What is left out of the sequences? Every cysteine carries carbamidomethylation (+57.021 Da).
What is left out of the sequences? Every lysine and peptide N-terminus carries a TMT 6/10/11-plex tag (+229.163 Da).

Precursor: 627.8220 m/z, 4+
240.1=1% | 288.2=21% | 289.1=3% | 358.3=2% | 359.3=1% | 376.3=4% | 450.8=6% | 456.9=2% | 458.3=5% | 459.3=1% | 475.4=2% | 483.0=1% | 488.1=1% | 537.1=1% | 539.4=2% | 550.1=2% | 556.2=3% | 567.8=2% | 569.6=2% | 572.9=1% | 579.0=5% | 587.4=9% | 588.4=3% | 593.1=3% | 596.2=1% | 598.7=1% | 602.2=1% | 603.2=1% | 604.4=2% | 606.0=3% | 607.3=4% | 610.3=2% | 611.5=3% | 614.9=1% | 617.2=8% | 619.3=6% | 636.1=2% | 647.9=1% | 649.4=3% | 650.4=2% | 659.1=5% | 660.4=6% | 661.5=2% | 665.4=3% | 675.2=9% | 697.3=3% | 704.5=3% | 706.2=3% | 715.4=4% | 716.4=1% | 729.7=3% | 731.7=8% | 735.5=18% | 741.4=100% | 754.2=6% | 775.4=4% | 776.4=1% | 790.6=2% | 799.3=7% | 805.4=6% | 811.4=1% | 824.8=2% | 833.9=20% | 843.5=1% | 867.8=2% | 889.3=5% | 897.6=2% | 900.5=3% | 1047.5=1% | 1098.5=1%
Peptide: EVEQQGFLHLGEHDGSLDLR
Posterior probability: 99%
Next best: none found
Molecular formula: C106[13C]4H171N30[15N]O36
Monoisotopic mass: 2507.2608 Da
Precursor mass error: -0.7 ppm
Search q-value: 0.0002
Observed mass: 2507.259 Da
Assignments:
m/z 288.2: y2
m/z 458.3: b2
m/z 459.3: b2 isotope
m/z 587.4: b3
m/z 588.4: b3 isotope
m/z 617.2: b14 3+
m/z 649.4: b9 2+
m/z 660.4: y6
m/z 661.5: y6 isotope
m/z 675.2: y12 2+
m/z 715.4: b4
m/z 716.4: b4 isotope
m/z 731.7: y13 2+
m/z 741.4: b18 3+
m/z 775.4: y7
m/z 776.4: y7 isotope
m/z 833.9: y15 2+
m/z 900.5: b6

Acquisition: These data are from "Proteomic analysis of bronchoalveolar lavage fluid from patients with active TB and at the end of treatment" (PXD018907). Sample species: Homo sapiens. Sample details: material: bronchoalveolar lavage fluid supernatant; mixed groups: active TB pretreatment and end of treatment in one TMT set; extract: albumin and IgG depleted, C18 StageTip fractionated peptides; fraction: fraction 3. Enzyme used for proteolysis: trypsin. Instrument: Orbitrap Fusion Lumos; fragmentation: CID. Expect fragment mass errors of up to 0.5 m/z.